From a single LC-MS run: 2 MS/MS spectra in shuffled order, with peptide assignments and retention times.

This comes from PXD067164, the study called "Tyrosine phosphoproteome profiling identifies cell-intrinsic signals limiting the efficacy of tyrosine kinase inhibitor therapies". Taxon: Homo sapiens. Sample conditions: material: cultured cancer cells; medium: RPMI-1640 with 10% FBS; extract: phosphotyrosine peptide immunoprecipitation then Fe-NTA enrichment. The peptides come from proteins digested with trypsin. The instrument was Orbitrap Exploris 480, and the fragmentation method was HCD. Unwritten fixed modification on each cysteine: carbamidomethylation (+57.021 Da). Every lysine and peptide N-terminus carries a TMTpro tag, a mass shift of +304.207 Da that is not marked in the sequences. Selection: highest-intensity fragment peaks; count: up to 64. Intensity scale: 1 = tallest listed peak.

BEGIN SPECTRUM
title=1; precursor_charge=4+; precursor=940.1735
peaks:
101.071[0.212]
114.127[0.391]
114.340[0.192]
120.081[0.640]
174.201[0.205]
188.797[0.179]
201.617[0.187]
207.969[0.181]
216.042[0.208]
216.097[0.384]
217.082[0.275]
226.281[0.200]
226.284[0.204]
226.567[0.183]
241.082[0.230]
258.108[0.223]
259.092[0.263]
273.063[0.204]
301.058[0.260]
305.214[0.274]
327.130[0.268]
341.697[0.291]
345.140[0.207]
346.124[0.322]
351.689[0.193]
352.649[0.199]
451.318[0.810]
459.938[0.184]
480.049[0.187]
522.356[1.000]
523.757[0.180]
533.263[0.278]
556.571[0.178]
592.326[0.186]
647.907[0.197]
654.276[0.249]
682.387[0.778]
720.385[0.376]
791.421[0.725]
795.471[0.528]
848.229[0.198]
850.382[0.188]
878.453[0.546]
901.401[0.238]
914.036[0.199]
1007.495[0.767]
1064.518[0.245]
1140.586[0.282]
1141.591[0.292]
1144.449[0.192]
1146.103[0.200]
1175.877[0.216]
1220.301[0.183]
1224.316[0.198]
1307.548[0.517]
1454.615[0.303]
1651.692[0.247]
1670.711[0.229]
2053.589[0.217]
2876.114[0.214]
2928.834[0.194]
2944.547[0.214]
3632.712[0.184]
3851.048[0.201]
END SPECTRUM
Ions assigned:
m/z 451.318: y(1)
m/z 522.356: y(2)
m/z 682.387: y(3)
m/z 341.697: y(3)++
m/z 795.471: y(4)
m/z 1140.586: y(7)
m/z 592.326: b(3)
m/z 720.385: b(4)
m/z 791.421: b(5)
m/z 878.453: b(6)
m/z 1007.495: b(7)
m/z 1064.518: b(8)
m/z 1307.548: b(9)
m/z 1454.615: b(10)
m/z 1651.692: b(12)-H2O
m/z 216.097: internal-SQ
m/z 217.082: internal-SE
m/z 241.082: internal-EE-H2O
m/z 258.108: internal-QE
m/z 259.092: internal-EE
m/z 273.063: internal-GY(ph)-CO
m/z 301.058: internal-GY(ph)
m/z 327.130: internal-SQE-H2O
m/z 345.140: internal-SQE
m/z 346.124: internal-SEE
m/z 101.071: Q immonium
m/z 120.081: F immonium
m/z 216.042: Y(ph) immonium
m/z 305.214: tag ion
m/z 1141.591: y(7) M+1
Best candidate: EGTQASEGY(ph)FSQSQEEEFAQSEELCAK [99%]
Eluted at 106.7 min

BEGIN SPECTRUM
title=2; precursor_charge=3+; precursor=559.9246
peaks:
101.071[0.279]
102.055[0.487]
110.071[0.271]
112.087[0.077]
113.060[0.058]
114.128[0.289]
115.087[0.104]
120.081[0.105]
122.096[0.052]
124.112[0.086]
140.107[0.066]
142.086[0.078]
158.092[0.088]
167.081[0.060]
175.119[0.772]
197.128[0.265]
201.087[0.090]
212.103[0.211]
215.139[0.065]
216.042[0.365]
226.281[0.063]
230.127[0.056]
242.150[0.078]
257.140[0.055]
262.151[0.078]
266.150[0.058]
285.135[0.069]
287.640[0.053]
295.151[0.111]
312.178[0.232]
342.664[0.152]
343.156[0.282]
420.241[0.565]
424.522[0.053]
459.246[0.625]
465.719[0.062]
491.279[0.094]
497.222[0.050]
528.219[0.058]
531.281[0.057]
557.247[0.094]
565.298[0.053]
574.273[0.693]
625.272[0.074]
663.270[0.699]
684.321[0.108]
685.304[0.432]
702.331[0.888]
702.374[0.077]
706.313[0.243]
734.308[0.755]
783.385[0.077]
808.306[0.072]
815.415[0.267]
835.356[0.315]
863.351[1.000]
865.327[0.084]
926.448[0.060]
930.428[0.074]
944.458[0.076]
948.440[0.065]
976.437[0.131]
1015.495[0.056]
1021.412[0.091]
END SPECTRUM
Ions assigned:
m/z 175.119: y(1)
m/z 312.178: y(2)
m/z 459.246: y(3)
m/z 230.127: y(3)++
m/z 574.273: y(4)
m/z 287.640: y(4)++
m/z 702.331: y(5)
m/z 815.415: y(6)
m/z 944.458: y(7)
m/z 1015.495: y(8)
m/z 420.241: b(1)
m/z 663.270: b(2)
m/z 734.308: b(3)
m/z 863.351: b(4)
m/z 976.437: b(5)
m/z 158.092: y(1)-NH3
m/z 295.151: y(2)-NH3
m/z 557.247: y(4)-NH3
m/z 684.321: y(5)-H2O
m/z 685.304: y(5)-NH3
m/z 342.664: y(5)-H2O++
m/z 343.156: y(5)-NH3++
m/z 926.448: y(7)-H2O
m/z 706.313: a(3)
m/z 835.356: a(4)
m/z 948.440: a(5)
m/z 201.087: internal-AE
m/z 242.150: internal-IQ
m/z 257.140: internal-FH-CO
m/z 285.135: internal-FH
m/z 528.219: internal-QDFH
m/z 101.071: Q immonium
m/z 102.055: E immonium
m/z 110.071: H immonium
m/z 112.087: R-NH3 immonium
m/z 120.081: F immonium
m/z 216.042: Y(ph) immonium
Best candidate: DY(ph)AEIQDFHR [99%]
Eluted at 62.4 min